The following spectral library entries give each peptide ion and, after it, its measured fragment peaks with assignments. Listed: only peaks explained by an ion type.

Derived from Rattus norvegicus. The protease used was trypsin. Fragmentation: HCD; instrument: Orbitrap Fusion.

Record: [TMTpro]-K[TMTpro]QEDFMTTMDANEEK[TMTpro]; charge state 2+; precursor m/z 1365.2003
305.214(500) (cleaved tag)
451.320(1000) (y1)
580.362(361) (y2)
691.394(127) (y3-H2O)
709.405(150) (y3)
709.521(207) (a1)
735.897(103) (b7-H2O++)
737.516(653) (b1)
823.445(181) (y4)
865.574(267) (b2)
894.484(404) (y5)
1009.511(116) (y6)
1010.513(128) (y6 isotope)
1109.643(461) (b4)
1241.597(108) (y8)
1256.713(160) (b5)
Conf.: secure, 99%

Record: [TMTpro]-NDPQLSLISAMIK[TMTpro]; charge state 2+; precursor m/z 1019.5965
226.119(94) (internal PQ)
305.214(113) (cleaved tag)
339.203(62) (internal PQL)
419.257(178) (b1)
426.235(40) (internal PQLS)
451.320(433) (y1)
534.284(1000) (b2)
539.319(34) (internal PQLSL)
564.404(166) (y2)
631.337(29) (b3)
695.444(149) (y3)
731.400(51) (a4)
759.396(161) (b4)
766.482(110) (y4)
844.485(41) (a5)
853.513(208) (y5)
872.479(126) (b5)
941.503(80) (b6-H2O)
959.511(112) (b6)
966.597(85) (y6)
1054.586(82) (b7-H2O)
1072.595(111) (b7)
1079.681(50) (y7)
1166.713(69) (y8)
1185.678(88) (b8)
1272.713(33) (b9)
1325.736(32) (b10-H2O)
1343.753(34) (b10)
1504.908(98) (y11)
Conf.: secure, 99%